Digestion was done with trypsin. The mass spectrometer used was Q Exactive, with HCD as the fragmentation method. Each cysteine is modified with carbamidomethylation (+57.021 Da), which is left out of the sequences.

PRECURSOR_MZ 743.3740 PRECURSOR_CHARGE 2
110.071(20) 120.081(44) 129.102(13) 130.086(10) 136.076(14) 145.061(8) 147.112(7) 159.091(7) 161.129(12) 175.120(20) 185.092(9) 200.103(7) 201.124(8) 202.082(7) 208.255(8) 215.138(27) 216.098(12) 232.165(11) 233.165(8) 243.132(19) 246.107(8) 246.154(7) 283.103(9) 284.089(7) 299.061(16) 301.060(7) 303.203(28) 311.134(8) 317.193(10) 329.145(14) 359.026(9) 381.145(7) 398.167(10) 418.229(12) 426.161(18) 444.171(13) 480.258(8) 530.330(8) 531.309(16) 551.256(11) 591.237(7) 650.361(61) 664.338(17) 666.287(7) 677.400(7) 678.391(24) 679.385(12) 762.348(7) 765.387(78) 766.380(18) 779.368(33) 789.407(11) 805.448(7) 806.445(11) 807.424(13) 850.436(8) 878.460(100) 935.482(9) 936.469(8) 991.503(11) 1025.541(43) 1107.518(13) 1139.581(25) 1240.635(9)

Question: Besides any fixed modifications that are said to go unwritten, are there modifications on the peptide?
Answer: The answer is no.

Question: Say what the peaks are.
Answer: y1 +R at 175.120 | y2 +A at 246.154 | y3 +A at 317.193 | y4 +Y at 480.258 | y6 +GL at 650.361 | y7 +D at 765.387 | y8 +I at 878.460 | y9 +F at 1025.541 | y10 +N at 1139.581 | y11 +T at 1240.635 | b2 +SG at 145.061 | b3 +T at 246.107 | b4-H2O at 329.145 | b5-NH3 at 444.171 | b6-NH3 at 591.237 | int(TN) at 216.098 | immonium F at 120.081 | immonium Y at 136.076

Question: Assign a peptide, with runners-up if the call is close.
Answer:
#1 SGTTNFIDGLYAAR (near certain, 99%)